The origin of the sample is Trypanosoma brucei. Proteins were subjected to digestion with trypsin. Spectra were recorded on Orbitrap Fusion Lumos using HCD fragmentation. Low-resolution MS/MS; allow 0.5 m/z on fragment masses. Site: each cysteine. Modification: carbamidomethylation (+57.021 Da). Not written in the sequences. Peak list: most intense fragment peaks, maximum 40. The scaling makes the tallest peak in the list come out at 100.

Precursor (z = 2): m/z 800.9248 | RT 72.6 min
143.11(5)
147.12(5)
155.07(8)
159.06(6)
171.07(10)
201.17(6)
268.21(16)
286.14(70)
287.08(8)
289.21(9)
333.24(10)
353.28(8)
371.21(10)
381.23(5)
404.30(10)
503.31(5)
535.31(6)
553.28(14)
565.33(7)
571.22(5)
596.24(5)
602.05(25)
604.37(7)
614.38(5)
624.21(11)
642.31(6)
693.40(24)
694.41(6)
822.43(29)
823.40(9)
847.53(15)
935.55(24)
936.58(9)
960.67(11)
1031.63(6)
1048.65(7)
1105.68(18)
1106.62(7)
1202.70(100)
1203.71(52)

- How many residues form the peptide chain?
  15 residues.

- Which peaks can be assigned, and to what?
  289.21 y2; 565.33 y4; 693.40 y6; 822.43 y7; 935.55 y8; 1048.65 y9; 1105.68 y10; 1202.70 y11; 602.05 y11 2+; 171.07 b2; 286.14 b3; 553.28 b6; 1031.63 y9-NH3; 268.21 b3-H2O; 381.23 b4-H2O; 535.31 b6-H2O; 143.11 a2; 371.21 a4; 694.41 y6 isotope; 823.40 y7 isotope; 936.58 y8 isotope; 1106.62 y10 isotope; 1203.71 y11 isotope

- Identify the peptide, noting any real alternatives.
  VADLPGLIEGAFENR - almost certain

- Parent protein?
  GTP-binding protein, putative (Tb10.6k15.3230, Q38AM0), residues 226 to 240.

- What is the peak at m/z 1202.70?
  The peak at m/z 1202.70 is y11: the last 11 residues (PGLIEGAFENR), charge 1+.

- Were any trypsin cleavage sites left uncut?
  Missed sites: 0.